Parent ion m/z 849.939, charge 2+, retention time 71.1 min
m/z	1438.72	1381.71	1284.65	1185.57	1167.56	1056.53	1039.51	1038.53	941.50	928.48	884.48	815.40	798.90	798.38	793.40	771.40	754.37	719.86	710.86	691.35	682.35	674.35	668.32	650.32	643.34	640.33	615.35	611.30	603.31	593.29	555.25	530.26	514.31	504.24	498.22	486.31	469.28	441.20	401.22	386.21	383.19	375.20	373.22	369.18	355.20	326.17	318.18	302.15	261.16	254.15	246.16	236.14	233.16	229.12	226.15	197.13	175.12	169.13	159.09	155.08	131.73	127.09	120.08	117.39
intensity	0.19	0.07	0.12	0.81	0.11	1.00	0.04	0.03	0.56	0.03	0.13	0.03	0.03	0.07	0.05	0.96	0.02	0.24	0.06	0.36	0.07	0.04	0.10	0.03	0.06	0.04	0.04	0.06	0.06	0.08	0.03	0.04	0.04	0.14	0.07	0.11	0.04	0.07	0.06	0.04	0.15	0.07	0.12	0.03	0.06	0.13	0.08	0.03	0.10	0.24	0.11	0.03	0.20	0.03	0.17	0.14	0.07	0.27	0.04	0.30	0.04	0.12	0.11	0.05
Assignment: LFGPVEN[Deamidated]GLPAVEEAR - almost certain
PTMs: deamidation on N7 | Theoretical neutral mass: 1697.8625 Da | Share of listed intensity explained: 88% | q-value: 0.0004 | Protein: Two component, sigma54 specific, transcriptional regulator, Fis family (Pden_2964, A1B6A4) | Residues: 215-230 | Order taken from the database: none
Peak labels: 175.12 y1 | 246.16 y2 | 375.20 y3 | 504.24 y4 | 603.31 y5 | 674.35 y6 | 771.40 y7 | 884.48 y8 | 941.50 y9 | 1056.53 y10 | 1185.57 y11 | 593.29 y11 2+ | 1284.65 y12 | 691.35 y13 2+ | 1438.72 y14 | 719.86 y14 2+ | 793.40 y15 2+ | 261.16 b2 | 318.18 b3 | 514.31 b5 | 643.34 b6 | 815.40 b8 | 928.48 b9 | 754.37 y7-NH3 | 1038.53 y10-H2O | 1039.51 y10-NH3 | 1167.56 y11-H2O | 682.35 y13-H2O 2+ | 710.86 y14-H2O 2+ | 233.16 a2 | 486.31 a5 | 615.35 a6 | 127.09 int(GP-CO) | 155.08 int(GP) | 169.13 int(PV-CO) | 197.13 int(PV) | 229.12 int(VE) | 254.15 int(GPV) | 302.15 int(FGP) | 326.17 int(PVE) | 383.19 int(GPVE) | 401.22 int(FGPV) | 441.20 int(PVEN[Deamidated]) | 498.22 int(PVEN[Deamidated]G) | 611.30 int(PVEN[Deamidated]GL) | 120.08 imm F

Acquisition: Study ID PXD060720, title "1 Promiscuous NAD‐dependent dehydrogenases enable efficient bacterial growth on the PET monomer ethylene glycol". Organism: Paracoccus denitrificans SD1. The digesting enzyme was trypsin. The mass spectrometer used was Orbitrap Exploris 480, with HCD as the fragmentation method.